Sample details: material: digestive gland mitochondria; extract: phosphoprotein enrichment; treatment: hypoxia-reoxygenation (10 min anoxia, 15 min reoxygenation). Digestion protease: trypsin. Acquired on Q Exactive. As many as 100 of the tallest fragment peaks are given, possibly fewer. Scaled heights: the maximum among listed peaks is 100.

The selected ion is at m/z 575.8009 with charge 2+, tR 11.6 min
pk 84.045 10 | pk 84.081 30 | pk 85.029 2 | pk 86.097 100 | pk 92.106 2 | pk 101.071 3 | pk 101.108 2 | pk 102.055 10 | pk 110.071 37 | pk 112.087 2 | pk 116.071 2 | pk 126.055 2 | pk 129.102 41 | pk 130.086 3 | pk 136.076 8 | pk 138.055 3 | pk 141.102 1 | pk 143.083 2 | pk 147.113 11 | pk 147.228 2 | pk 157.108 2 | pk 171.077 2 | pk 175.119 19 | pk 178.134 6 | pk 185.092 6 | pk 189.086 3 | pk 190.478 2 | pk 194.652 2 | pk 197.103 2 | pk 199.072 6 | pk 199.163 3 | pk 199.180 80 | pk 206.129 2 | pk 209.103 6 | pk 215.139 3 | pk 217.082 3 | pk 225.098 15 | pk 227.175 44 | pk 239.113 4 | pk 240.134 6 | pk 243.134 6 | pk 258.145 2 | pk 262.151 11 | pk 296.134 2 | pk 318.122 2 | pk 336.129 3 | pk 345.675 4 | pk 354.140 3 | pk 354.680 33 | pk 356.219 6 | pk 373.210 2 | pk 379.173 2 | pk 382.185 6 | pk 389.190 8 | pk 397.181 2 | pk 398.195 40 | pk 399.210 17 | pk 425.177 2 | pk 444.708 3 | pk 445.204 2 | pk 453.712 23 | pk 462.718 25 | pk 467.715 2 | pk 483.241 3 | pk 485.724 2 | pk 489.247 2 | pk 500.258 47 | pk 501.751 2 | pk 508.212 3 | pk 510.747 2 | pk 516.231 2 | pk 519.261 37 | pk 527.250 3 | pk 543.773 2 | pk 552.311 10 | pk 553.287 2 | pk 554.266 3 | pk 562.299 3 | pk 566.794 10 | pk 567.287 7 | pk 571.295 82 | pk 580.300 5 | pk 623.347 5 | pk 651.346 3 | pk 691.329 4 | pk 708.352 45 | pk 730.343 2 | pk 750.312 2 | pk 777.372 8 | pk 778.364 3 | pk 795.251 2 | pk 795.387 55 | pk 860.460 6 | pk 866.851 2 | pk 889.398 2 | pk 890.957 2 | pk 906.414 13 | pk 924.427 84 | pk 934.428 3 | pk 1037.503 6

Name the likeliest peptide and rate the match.
LLESHATHSR
Estimated confidence: 0.99
Alternative assignments: none

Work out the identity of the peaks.
imm(E-H2O) = 84.05, imm(L/I) = 86.10, imm(E) = 102.06, imm(H) = 110.07, imm(R-NH3) = 112.09, y1-H2O = 157.11, y1 = 175.12, int ES-CO = 189.09, int SH-CO = 197.10, int ES-H2O = 199.07, a2 = 199.18, int HA = 209.10, int LE-CO = 215.14, int ES = 217.08, int SH = 225.10, b2 = 227.18, int TH = 239.11, int LE = 243.13, y2 = 262.15, int SHA = 296.13, int ESH-H2O = 336.13, y6-H2O^2+ = 345.68, int ESH = 354.14, y6^2+ = 354.68, b3 = 356.22, y3-NH3 = 382.19, y7-H2O^2+ = 389.19, int SHAT = 397.18, y7^2+ = 398.20, y3 = 399.21, int ESHA = 425.18, y8-H2O^2+ = 453.71, y8^2+ = 462.72, y4 = 500.26, y9-NH3^2+ = 510.75, y9^2+ = 519.26, y5-H2O = 553.29, y5-NH3 = 554.27, b5-H2O = 562.30, parent-H2O^2+ = 566.79, parent-NH3^2+ = 567.29, y5 = 571.30, a6 = 623.35, b6 = 651.35, y6-NH3 = 691.33, y6 = 708.35, y7-H2O = 777.37, y7-NH3 = 778.36, y7 = 795.39, y8-H2O = 906.41, y8 = 924.43, y9 = 1037.50

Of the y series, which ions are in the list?
y1, y2, y3, y4, y5, y6, y7, y8 and y9.